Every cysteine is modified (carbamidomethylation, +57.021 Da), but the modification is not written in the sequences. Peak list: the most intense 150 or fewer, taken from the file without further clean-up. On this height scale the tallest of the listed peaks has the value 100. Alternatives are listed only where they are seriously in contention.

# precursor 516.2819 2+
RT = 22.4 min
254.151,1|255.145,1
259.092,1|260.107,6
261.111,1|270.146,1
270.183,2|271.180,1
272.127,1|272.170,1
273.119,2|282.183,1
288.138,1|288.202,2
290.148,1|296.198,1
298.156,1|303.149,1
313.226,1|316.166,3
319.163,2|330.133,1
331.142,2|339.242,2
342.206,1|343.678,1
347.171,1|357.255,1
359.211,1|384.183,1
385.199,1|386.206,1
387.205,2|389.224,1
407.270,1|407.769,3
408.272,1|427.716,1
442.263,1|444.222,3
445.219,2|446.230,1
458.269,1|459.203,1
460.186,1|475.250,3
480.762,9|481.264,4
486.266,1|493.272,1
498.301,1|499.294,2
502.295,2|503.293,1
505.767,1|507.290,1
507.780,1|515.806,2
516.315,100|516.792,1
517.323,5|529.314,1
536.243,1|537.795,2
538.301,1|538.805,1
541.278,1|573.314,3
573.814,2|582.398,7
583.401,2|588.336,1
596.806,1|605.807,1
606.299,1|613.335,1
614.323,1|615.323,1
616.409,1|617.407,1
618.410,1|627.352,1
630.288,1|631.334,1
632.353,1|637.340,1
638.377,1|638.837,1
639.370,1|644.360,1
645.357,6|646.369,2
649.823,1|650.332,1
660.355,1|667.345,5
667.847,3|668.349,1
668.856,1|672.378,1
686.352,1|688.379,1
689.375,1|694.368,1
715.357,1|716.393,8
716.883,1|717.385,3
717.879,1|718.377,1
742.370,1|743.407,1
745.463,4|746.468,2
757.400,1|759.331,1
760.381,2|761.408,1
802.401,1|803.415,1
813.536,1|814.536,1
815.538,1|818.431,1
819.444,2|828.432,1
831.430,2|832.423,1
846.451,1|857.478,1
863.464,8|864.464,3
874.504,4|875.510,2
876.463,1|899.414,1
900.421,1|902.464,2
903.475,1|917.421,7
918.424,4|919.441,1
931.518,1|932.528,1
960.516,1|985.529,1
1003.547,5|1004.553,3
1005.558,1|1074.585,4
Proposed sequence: APFAGLGVDGK
Match confidence: confident, 99%
Other possibilities: none in contention
PTMs: none
Elemental formula: C47H74N12O14
Precursor mass error: +4.4 ppm
Share of listed intensity explained: 18%
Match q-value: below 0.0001
Source protein: DAGKc domain-containing protein (MXAN_3191, Q1D7I1)
Protein positions: 164-174
Organism: Myxococcus xanthus
Neutral mass: 1030.549 Da
Stretches of unproven order: G10-K11
Matched peaks: [(319.163, "y3 +DGK"), (475.250, "y5 +GV"), (588.336, "y6 +L"), (645.357, "y7 +G"), (716.393, "y8 +A"), (863.464, "y9 +F"), (960.516, "y10 +P"), (480.762, "y10++"), (316.166, "b3 +APF"), (387.205, "b4 +A"), (444.222, "b5 +G"), (614.323, "b7 +LG"), (828.432, "b9 +VD"), (627.352, "y7-H2O"), (298.156, "b3-H2O"), (359.211, "a4"), (272.127, "int. GVD"), (481.264, "y10++ isotope"), (615.323, "b7 isotope"), (864.464, "y9 isotope")]
Probable second peptide in the scan: IVGMAAEEYPKLPK (3+, m/z 515.95): b3 270.183, y5 582.398, y6 745.463, y7 874.504, y8 1003.547, y9 1074.585

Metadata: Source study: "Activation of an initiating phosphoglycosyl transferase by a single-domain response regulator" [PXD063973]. The sample comes from Myxococcus xanthus DK 1622. Cleavage enzyme: trypsin. Acquisition: HCD on Orbitrap Exploris 480.